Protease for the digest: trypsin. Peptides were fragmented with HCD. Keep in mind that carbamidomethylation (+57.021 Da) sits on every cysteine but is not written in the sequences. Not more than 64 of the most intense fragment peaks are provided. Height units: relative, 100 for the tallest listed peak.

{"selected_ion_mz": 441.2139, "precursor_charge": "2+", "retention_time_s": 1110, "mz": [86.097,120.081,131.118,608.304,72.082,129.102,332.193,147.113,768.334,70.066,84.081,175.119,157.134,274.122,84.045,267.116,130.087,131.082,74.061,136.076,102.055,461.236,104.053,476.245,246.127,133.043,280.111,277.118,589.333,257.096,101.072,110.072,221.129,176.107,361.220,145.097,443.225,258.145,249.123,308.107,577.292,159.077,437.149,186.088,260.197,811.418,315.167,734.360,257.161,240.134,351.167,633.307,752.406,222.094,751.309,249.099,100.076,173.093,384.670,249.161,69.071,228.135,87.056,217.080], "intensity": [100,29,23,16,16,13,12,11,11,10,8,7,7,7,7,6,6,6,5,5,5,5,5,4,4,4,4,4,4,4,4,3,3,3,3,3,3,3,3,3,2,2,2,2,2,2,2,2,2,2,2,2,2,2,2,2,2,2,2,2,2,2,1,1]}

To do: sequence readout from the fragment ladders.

In neutral form, the 2+ precursor at m/z 441.2139 has a mass of 880.413 Da.

y ladder (C-terminus first), start = water + proton (19.018):
y1 147.113: +128.095 = K
y3 332.193: +185.080 = a gap that fits A + N, or G + Q (order open)
y4 461.236: +129.043 = E
y5 608.304: +147.068 = F
y6 768.334: +160.030 = C(+57.02)
Final y -> MH+: 113.09 = L/I

Sequence with mass gaps: LCFE(185.080 Da)K. Mass does not tell L from I, so L stands for either.

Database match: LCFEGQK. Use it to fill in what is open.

The gap of 185.080 is GQ, calculated 185.080.
Total: 880.411 Da calculated, 880.413 Da from the precursor.

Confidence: confident
Marked peaks: {"86.10": "imm L/I", "120.08": "imm F", "608.30": "y5", "129.10": "y1-H2O", "332.19": "y3", "147.11": "y1", "768.33": "y6", "84.08": "imm K-NH3", "274.12": "b2", "84.05": "imm E-H2O", "130.09": "y1-NH3", "102.06": "imm E", "461.24": "y4", "246.13": "a2", "133.04": "imm C(cam)", "280.11": "internal-CF-CO", "277.12": "internal-FE", "101.07": "imm Q", "443.23": "y4-H2O", "258.15": "y2-NH3", "249.12": "internal-FE-CO", "308.11": "internal-CF", "437.15": "internal-CFE", "186.09": "internal-GQ", "315.17": "y3-NH3", "257.16": "y2-H2O", "751.31": "y6-NH3", "384.67": "y6++"}